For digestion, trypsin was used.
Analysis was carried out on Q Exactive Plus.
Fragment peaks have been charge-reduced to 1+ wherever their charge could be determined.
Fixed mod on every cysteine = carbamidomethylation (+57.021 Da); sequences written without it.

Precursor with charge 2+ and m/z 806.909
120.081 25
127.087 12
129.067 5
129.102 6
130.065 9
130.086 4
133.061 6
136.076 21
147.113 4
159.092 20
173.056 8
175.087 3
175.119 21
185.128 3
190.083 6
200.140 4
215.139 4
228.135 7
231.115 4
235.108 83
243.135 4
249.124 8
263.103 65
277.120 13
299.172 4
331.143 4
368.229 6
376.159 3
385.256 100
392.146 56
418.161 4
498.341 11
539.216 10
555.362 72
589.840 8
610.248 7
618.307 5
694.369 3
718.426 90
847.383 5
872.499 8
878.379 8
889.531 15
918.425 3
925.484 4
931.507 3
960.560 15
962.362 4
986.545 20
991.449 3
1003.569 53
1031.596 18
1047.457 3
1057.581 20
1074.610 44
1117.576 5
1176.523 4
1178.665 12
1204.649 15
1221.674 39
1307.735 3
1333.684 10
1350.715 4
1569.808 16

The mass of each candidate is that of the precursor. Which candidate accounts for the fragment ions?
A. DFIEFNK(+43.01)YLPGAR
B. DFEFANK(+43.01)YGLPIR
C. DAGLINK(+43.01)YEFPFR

(B)
Totals of matched b and y ions: 3 for A, 14 for B and 1 for C.

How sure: very likely, 90%
Marked peaks:
imm(F): 120.081
imm(Y): 136.076
y1: 175.119
a2: 235.108
int. FE-CO: 249.124
b2: 263.103
int. FE: 277.120
y3-NH3: 368.229
y3: 385.256
b3: 392.146
y4: 498.341
b4: 539.216
y5: 555.362
b5: 610.248
y6: 718.426
y7-NH3: 872.499
y7: 889.531
y8-NH3: 986.545
y8: 1003.569
y9-NH3: 1057.581
y9: 1074.610
y10-NH3: 1204.649
y10: 1221.674
y11-NH3: 1333.684
y11: 1350.715